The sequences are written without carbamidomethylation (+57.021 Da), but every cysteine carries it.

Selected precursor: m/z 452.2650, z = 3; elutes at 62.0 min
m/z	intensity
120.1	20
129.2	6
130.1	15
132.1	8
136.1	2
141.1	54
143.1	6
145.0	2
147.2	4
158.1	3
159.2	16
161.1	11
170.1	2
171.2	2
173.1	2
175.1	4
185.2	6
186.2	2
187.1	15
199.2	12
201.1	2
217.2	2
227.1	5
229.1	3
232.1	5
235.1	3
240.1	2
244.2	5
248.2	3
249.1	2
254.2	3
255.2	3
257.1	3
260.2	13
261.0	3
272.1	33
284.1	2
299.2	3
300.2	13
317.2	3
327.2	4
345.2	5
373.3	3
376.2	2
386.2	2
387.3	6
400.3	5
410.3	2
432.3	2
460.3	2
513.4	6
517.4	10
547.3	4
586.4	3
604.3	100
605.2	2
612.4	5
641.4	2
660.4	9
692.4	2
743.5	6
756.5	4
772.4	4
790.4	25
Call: LIAANEMVLKPR, 90%
Modifications: none
Mass error: -5.2 ppm
Matched intensity: 12%
Bonds covered: 5 of 11
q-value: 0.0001
From protein: MIR domain-containing protein (AB1Y20_006454, A0AB34IY65)
Protein positions: 1440-1451
Protein's organism: Prymnesium parvum
Precursor neutral mass: 1353.773 Da
Stretches of unproven order: A3-V8
Identified fragments: 272.1: y2, 199.2: a2, 513.4: y4, 227.1: b2, 400.3: y3, 175.1: y1

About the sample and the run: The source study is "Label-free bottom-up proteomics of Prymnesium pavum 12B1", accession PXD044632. The sample was sourced from Prymnesium parvum. Conditions of this sample: strain: 12B1; material: lyophilized cell pellet; extract: tryptic peptides (urea/SDS lysate). Peptides were generated by digestion with trypsin. Recorded with HCD fragmentation (instrument: Orbitrap Fusion). Fragment m/z values are accurate only to about 0.5.